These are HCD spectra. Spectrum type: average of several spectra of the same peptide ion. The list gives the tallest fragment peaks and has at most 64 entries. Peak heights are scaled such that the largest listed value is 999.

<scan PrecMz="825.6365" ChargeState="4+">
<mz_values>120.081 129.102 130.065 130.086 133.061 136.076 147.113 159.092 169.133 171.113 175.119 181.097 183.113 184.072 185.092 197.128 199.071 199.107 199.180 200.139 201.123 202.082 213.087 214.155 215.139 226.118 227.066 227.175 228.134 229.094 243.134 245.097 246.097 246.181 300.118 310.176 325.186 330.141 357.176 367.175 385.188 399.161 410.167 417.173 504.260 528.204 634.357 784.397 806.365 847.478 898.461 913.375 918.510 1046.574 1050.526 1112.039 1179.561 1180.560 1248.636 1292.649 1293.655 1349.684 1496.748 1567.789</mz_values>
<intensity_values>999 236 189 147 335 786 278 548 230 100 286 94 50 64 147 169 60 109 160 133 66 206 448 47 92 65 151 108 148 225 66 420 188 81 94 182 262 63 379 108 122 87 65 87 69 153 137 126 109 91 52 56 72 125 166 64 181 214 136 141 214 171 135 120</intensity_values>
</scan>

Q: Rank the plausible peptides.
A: SNNTEPTWFPDSQN(deam)LAFTSDQAGRPQVYK (confidence 99%)

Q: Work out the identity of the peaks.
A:
ion	m/z
immonium F	120.081
y1-H2O	129.102
y1-NH3	130.086
immonium Y	136.076
y1	147.113
immonium W	159.092
PT-CO internal	171.113
PT-H2O internal	181.097
b2-H2O	184.072
PD-CO internal	185.092
PT internal	199.107
QV-CO internal	200.139
b2	202.082
PD internal	213.087
PQ internal	226.118
QV internal	228.134
NN internal	229.094
PDS internal	300.118
y2	310.176
PQV internal	325.186
NNT internal	330.141
QN(deam)L internal	357.176
PTW-H2O internal	367.175
PTW internal	385.188
b4-H2O	399.161
b4	417.173
b5-H2O	528.204
y5	634.357
y14++	784.397
y7	847.478
y16++	898.461
b8-NH3	913.375
y8	918.510
y9	1046.574
y20++	1112.039
y11	1248.636
y12	1349.684
y13	1496.748
y14	1567.789

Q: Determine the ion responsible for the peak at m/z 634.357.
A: Peak at m/z 634.357, assigned y5: the last 5 residues (PQVYK), charge 1+.